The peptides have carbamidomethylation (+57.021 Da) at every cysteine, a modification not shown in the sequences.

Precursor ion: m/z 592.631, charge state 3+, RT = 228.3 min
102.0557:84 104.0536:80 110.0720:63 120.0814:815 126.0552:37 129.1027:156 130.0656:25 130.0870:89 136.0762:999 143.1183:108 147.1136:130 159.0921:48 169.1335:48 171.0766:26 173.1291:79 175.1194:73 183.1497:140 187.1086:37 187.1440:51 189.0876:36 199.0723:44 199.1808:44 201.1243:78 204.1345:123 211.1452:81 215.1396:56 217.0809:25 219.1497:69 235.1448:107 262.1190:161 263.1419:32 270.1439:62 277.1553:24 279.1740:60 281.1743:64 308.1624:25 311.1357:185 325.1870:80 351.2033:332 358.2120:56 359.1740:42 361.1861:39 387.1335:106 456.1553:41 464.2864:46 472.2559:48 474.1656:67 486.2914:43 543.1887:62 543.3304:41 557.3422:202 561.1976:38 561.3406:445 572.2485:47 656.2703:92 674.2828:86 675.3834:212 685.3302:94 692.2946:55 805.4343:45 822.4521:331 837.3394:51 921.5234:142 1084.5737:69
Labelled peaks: 147.1136 y1+ +K, 204.1345 y2+ +G, 351.2033 y3+ +F, 464.2864 y4+ +I, 561.3406 y5+ +P, 281.1743 y5++, 675.3834 y6+ +N, 822.4521 y7+ +F, 921.5234 y8+ +V, 1084.5737 y9+ +Y, 217.0809 b2+ +ES, 692.2946 b7+, 129.1027 y1-H2O+, 130.0870 y1-NH3+, 187.1086 y2-NH3+, 805.4343 y7-NH3+, 199.0723 b2-H2O+, 387.1335 b4-H2O+, 474.1656 b5-H2O+, 561.1976 b6-H2O+, 674.2828 b7-H2O+, 837.3394 b8-H2O+, 102.0557 a1+, 189.0876 a2+, 173.1291 int SL-CO, 183.1497 int PI-CO, 201.1243 int SL, 211.1452 int PI, 235.1448 int YV-CO, 262.1190 int FN, 263.1419 int YV, 277.1553 int LY, 325.1870 int NPI, 358.2120 int PIF, 359.1740 int FNP, 361.1861 int VFN, 472.2559 int FNPI, 104.0536 imm. M, 120.0814 imm. F, 136.0762 imm. Y
Proposed peptide: ESGMSSLYVFNPIFGK
Confidence: near certain
Alternatives: none close
Modified residues: none
Molecular formula: C82H122N18O24S
Calculated mass: 1774.8600 Da
Explained intensity: 78%
Backbone bonds with an ion: 10 of 15
Source protein: ER membrane protein complex subunit 1 (EMC1, Q8N766)

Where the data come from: Sample origin: Homo sapiens. Recorded for this sample: material: cell line; strain: IGROV1. Proteins were proteolysed with trypsin. MS2 fragmentation method: HCD.